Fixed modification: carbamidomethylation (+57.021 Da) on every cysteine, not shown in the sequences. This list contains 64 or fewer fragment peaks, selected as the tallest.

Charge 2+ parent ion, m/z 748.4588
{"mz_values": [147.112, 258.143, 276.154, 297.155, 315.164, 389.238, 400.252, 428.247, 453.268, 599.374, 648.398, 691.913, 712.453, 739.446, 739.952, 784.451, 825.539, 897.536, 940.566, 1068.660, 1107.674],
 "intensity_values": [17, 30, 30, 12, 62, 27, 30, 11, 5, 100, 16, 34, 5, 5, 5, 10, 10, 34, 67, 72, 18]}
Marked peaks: 147.112 = y1 +K; 276.154 = y2 +E; 389.238 = y3 +L; 599.374 = y5 +PL; 712.453 = y6 +L; 825.539 = y7 +L; 940.566 = y8 +D; 1068.660 = y9 +K; 648.398 = y11(2+) +NI; 691.913 = y12(2+) +S; 315.164 = b3 +ISN; 428.247 = b4 +I; 784.451 = b7 +KDL; 897.536 = b8 +L; 1107.674 = b10 +PL; 258.143 = y2-18; 297.155 = b3-18; 400.252 = a4; 739.446 = precursor-18(2+); 453.268 = int(PLLE); 739.952 = precursor-18(2+) isotope
Best candidate: ISNIKDLLPLLEK
Confidence in the match: high
Precursor neutral mass: 1494.903 Da
Order not fixed by the main ion series: P9-L10

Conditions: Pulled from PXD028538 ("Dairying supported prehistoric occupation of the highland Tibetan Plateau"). Sample details: extract: SP3 protein extraction, tryptic peptides. Proteins were proteolysed with trypsin. The instrument was Q Exactive.